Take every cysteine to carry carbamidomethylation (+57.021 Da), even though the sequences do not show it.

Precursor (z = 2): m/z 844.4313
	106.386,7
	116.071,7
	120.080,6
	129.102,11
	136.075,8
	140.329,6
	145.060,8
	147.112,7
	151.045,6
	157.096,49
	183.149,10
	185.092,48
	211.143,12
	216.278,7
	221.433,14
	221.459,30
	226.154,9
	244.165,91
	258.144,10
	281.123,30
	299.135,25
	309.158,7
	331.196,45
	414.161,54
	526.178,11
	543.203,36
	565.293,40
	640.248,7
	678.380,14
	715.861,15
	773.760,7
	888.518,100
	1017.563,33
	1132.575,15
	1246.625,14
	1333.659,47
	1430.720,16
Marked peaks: 120.080 (F immonium), 129.102 (y(1)-H2O), 145.060 (b(2)), 147.112 (y(1)), 157.096 (int(PS-CO)), 183.149 (int(LP-CO)), 185.092 (int(PS)), 211.143 (int(LP)), 226.154 (y(2)-H2O), 244.165 (y(2)), 258.144 (b(3)), 281.123 (int(PSN-H2O)), 299.135 (int(PSN)), 331.196 (y(3)), 414.161 (int(PSND)), 543.203 (int(PSNDE)), 565.293 (y(5)), 678.380 (y(6)), 715.861 (y(13)²⁺), 888.518 (y(8)), 1017.563 (y(9)), 1132.575 (y(10)), 1246.625 (y(11)), 1333.659 (y(12)), 1430.720 (y(13))
Interpretation: SGLPSNDEPILSFSPK, very strong, 99%
PTMs: none
Formula: C75H118N18O26
Calculated mass: 1686.8465 Da
Error: +0.9 ppm
Share of listed intensity explained: 86%
Cleavages seen: 12 of 15
Protein: Phosphatidylinositol 4-phosphate 3-kinase C2 domain-containing subunit alpha (PIK3C2A, O00443)
Location: 1399-1414
Organism: Homo sapiens
Residues whose order the peaks leave open: S1-G2, P9-I10, S12-F13

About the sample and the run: Sampled organism(s): Homo sapiens. Sample details: material: colon tissue; method: LC-MS/MS, Q Exactive HF. Fragmentation: HCD.